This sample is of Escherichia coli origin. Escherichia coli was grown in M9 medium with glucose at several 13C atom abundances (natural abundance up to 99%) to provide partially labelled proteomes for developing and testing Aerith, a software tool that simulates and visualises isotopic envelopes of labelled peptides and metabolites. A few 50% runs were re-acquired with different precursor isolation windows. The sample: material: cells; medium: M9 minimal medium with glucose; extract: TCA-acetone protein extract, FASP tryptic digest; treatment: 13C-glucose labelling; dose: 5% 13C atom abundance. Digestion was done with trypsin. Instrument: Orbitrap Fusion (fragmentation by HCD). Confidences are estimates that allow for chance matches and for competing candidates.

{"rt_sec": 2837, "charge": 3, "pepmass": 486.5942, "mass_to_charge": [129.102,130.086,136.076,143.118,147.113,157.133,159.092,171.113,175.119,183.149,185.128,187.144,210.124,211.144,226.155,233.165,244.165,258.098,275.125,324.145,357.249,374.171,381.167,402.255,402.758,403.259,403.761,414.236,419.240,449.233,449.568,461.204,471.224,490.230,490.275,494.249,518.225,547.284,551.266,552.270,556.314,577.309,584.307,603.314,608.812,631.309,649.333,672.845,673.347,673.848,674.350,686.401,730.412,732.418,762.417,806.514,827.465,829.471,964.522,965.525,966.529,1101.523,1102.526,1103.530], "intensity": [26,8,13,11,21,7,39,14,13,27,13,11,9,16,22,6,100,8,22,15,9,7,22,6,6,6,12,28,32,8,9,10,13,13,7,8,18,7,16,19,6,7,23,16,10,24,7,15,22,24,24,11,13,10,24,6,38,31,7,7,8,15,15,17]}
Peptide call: LGWHHPPFEIPK (prob. 99%)
PTMs: none
Elemental formula: C72H100N18O15
Precursor mass error: -0.5 ppm
Bonds covered: 8 of 11
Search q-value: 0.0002
Protein match: Transketolase 2 (tktB, P33570)
Precursor neutral mass: 1456.761 Da
Order not shown by the fragments: W3-H4, P7-E9
Annotated peaks:
| m/z | ion |
|---|---|
| 129.102 | y1-H2O |
| 130.086 | y1-NH3 |
| 143.118 | a2 |
| 147.113 | y1 |
| 159.092 | imm. W |
| 171.113 | b2 |
| 226.155 | y2-H2O |
| 244.165 | y2 |
| 357.249 | y3 |
| 374.171 | int. PFE |
| 381.167 | int. GWH |
| 414.236 | y7++ |
| 461.204 | int. WHH |
| 471.224 | int. PPFE |
| 494.249 | b4 |
| 518.225 | int. GWHH |
| 551.266 | b9++ |
| 584.307 | int. PPFEI |
| 603.314 | a5 |
| 631.309 | b5 |
| 672.845 | y11++ |
| 673.347 | y11++ M+1 |
| 673.848 | y11++ M+2 |
| 674.350 | y11++ M+3 |
| 730.412 | y6 |
| 827.465 | y7 |
| 964.522 | y8 |
| 965.525 | y8 M+1 |
| 966.529 | y8 M+2 |
| 1101.523 | b9 |
| 1102.526 | b9 M+1 |
| 1103.530 | b9 M+2 |